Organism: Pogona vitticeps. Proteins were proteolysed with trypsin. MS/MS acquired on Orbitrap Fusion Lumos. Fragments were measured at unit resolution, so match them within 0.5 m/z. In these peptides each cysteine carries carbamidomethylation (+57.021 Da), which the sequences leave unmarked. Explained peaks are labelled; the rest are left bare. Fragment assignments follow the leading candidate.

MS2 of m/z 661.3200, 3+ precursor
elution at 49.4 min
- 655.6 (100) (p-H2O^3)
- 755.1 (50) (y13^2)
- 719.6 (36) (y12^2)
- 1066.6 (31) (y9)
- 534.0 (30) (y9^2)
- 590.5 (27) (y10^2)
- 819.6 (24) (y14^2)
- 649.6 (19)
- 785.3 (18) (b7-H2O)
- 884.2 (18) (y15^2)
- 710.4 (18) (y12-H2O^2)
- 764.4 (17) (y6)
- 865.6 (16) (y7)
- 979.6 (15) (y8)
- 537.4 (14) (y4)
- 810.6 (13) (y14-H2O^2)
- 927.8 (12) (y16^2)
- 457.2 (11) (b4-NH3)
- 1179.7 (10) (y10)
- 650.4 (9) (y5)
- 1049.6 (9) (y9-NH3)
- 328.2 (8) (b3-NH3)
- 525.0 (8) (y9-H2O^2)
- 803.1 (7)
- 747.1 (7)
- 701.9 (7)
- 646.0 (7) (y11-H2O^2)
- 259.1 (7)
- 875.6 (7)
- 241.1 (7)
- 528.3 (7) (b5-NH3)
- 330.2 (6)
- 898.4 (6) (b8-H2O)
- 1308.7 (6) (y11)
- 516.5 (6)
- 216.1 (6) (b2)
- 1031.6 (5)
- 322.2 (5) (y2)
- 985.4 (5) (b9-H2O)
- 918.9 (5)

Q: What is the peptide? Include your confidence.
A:
1. QSEEAEELSNTNLSKFR (confident, 99%)